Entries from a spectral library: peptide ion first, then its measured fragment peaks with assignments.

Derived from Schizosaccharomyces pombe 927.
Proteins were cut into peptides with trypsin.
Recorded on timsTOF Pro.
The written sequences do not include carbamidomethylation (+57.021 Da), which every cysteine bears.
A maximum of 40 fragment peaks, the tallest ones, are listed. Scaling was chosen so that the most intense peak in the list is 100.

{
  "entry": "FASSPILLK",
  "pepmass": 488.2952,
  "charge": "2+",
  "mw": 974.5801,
  "mz": [757.480, 828.516, 670.451, 614.331, 814.437, 480.279, 583.423, 526.348, 708.344, 373.282, 862.479, 583.405, 324.223, 357.213, 538.277, 664.403, 727.410, 525.340, 385.207, 298.172, 739.474, 498.289, 355.282, 437.306, 260.193, 524.341, 249.121, 333.191, 690.330, 692.367, 468.216, 448.221, 880.471, 457.705, 564.355, 637.412, 561.318, 458.243, 666.355, 506.329],
  "relInt": [100, 30, 24, 24, 22, 22, 20, 20, 18, 17, 16, 16, 15, 14, 14, 14, 13, 13, 12, 12, 12, 12, 11, 10, 10, 10, 9, 9, 9, 9, 8, 8, 8, 8, 8, 8, 8, 8, 7, 7],
  "ann": ["y7", "y8", "y6", "", "", "", "y5", "", "", "y3", "", "", "", "", "", "", "", "", "internal-SSPI", "", "y7-18", "", "", "", "y2", "", "", "", "", "", "", "", "", "", "", "", "", "", "", ""]
}
Confidence: 0.99

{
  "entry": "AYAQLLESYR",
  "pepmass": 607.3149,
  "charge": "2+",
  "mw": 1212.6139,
  "mz": [667.342, 1213.631, 780.420, 979.518, 909.489, 656.371, 554.260, 771.393, 891.458, 908.493, 562.286, 972.523, 428.261, 541.347, 713.395, 584.348, 304.183, 748.419, 870.472, 272.123, 519.285, 660.363, 720.376, 651.308, 365.429, 852.483, 587.351, 730.441, 455.208, 673.286, 207.113, 390.194, 677.315, 549.288, 609.267, 263.139, 363.138, 764.430, 459.279, 335.212],
  "relInt": [100, 82, 46, 45, 34, 32, 25, 22, 21, 17, 15, 15, 14, 13, 13, 13, 12, 11, 11, 10, 10, 10, 9, 9, 9, 9, 9, 9, 8, 8, 8, 8, 8, 8, 8, 7, 7, 7, 7, 7],
  "ann": ["y5", "", "y6", "y8", "", "", "y4", "b7-18", "y7-17", "y7", "", "", "", "", "", "", "", "", "", "", "", "b6", "", "", "", "", "", "", "", "", "a2", "", "", "", "", "", "", "", "", ""]
}
Confidence: 0.99

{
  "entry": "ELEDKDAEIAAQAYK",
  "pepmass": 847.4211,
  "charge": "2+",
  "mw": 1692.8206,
  "mz": [1693.826, 849.472, 839.416, 875.411, 801.360, 838.413, 1079.540, 973.472, 2546.175, 651.359, 874.428, 931.413, 761.351, 712.320, 461.231, 726.858, 1216.570, 667.328, 699.329, 1088.504, 593.284, 689.321, 838.903, 764.426, 245.077, 875.376, 310.178, 838.941, 726.366, 651.339, 604.824, 1114.530, 912.488, 604.804, 645.272, 783.367, 470.186, 509.272, 729.857, 1043.489],
  "relInt": [100, 20, 11, 8, 5, 5, 4, 4, 4, 4, 4, 3, 3, 3, 3, 3, 3, 3, 3, 3, 2, 2, 2, 2, 2, 2, 2, 2, 2, 2, 2, 2, 2, 2, 2, 2, 2, 2, 2, 2],
  "ann": ["p", "", "", "", "b7", "p-18^2", "y10", "", "", "", "", "", "", "b6-18", "", "", "", "", "", "", "b11^2", "", "p-17^2", "y7", "", "", "y2", "", "y13^2", "y6", "", "b10", "", "", "", "b7-18", "", "y4", "", "b9"]
}
Confidence: 0.99

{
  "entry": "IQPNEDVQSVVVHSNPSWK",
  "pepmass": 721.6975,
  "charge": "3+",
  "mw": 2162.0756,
  "mz": [1921.937, 855.413, 1903.907, 456.173, 555.242, 1466.769, 913.955, 1367.693, 718.350, 2031.993, 527.242, 855.930, 954.489, 1055.531, 620.833, 961.943, 683.299, 1835.862, 517.272, 439.145, 869.394, 791.899, 518.284, 2162.061, 1239.660, 968.466, 770.335, 1589.743, 242.148, 572.271, 632.326, 1067.540, 913.448, 420.225, 631.316, 851.397, 1204.605, 620.323, 961.504, 786.881],
  "relInt": [100, 8, 7, 5, 5, 4, 4, 4, 4, 3, 3, 3, 3, 2, 2, 2, 2, 2, 2, 2, 2, 2, 2, 2, 2, 2, 2, 2, 1, 1, 1, 1, 1, 1, 1, 1, 1, 1, 1, 1],
  "ann": ["y17", "y7", "y17-18", "internal-PNED", "internal-PNEDV", "y13", "", "y12", "y6", "y18-18", "", "y15^2", "y8", "", "", "", "internal-PNEDVQ", "", "y4", "", "", "", "", "", "y11", "", "", "", "b2", "", "", "", "", "y3", "y5", "", "", "y11^2", "", ""]
}
Confidence: 0.99